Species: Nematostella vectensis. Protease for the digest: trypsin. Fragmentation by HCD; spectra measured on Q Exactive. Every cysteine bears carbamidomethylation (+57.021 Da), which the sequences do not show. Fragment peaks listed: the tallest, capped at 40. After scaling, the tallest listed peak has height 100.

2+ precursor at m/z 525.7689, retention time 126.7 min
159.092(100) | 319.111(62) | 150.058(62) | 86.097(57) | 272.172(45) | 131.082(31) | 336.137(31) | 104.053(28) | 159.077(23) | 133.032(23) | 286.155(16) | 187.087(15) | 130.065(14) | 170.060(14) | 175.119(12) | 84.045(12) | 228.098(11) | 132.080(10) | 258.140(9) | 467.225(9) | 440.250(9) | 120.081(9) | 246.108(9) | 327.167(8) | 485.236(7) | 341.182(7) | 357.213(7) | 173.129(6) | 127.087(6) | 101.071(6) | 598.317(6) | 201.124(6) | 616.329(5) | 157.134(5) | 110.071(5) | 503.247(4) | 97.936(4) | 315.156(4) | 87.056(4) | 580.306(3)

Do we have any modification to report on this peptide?
No.

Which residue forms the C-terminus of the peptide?
Methionine, written M.

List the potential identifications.
SASLSGIVWM
Certainty: almost certain, 99%
Not ruled out: nothing close

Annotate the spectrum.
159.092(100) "imm W" | 319.111(62) "none" | 150.058(62) "y(1)" | 86.097(57) "imm L/I" | 272.172(45) "none" | 131.082(31) "a(2)" | 336.137(31) "y(2)" | 104.053(28) "imm M" | 159.077(23) "b(2)" | 133.032(23) "none" | 286.155(16) "internal VW" | 187.087(15) "none" | 130.065(14) "none" | 170.060(14) "none" | 175.119(12) "none" | 84.045(12) "none" | 228.098(11) "b(3)-H2O" | 132.080(10) "none" | 258.140(9) "none" | 467.225(9) "none" | 440.250(9) "none" | 120.081(9) "none" | 246.108(9) "b(3)" | 327.167(8) "none" | 485.236(7) "b(6)-H2O" | 341.182(7) "b(4)-H2O" | 357.213(7) "internal SGIV" | 173.129(6) "internal SL-CO" | 127.087(6) "none" | 101.071(6) "none" | 598.317(6) "b(7)-H2O" | 201.124(6) "internal SL" | 616.329(5) "b(7)" | 157.134(5) "none" | 110.071(5) "none" | 503.247(4) "b(6)" | 97.936(4) "none" | 315.156(4) "none" | 87.056(4) "none" | 580.306(3) "none"

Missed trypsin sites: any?
Missed sites: 0.

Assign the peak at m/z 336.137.
The identity of the m/z 336.137 peak is y(2): the last 2 residues (WM), charge 1+.

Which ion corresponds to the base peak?
For m/z 159.092, the assignment is imm W: the immonium ion of tryptophan.

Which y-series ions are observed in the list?
y1 and y2.